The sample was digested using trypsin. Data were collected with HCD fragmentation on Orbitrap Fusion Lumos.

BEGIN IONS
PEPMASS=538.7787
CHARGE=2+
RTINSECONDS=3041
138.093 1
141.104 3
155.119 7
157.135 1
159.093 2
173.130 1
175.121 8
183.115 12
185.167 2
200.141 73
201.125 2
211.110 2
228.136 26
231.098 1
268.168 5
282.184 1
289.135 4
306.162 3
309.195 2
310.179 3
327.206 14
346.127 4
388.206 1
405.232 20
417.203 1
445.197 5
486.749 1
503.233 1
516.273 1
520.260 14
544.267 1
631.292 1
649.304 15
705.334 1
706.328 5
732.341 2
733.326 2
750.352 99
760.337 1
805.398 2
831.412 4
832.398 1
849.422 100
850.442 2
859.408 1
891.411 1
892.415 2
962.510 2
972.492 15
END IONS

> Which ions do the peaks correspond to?
  175.12 y1
  306.16 y2
  405.23 y3
  520.26 y4
  649.30 y5
  750.35 y6
  849.42 y7
  962.51 y8
  228.14 b2
  327.21 b3
  289.14 y2-NH3
  388.21 y3-NH3
  503.23 y4-NH3
  631.29 y5-H2O
  732.34 y6-H2O
  733.33 y6-NH3
  831.41 y7-H2O
  832.40 y7-NH3
  211.11 b2-NH3
  309.20 b3-H2O
  310.18 b3-NH3
  200.14 a2
  173.13 internal-VT-CO
  183.12 internal-VT-H2O
  201.13 internal-VT
  231.10 internal-TE
  346.13 internal-TED
  445.20 internal-VTED

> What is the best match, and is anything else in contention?
#1 NLVTEDVMR: 99%

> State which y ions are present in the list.
y1, y2, y3, y4, y5, y6, y7 and y8.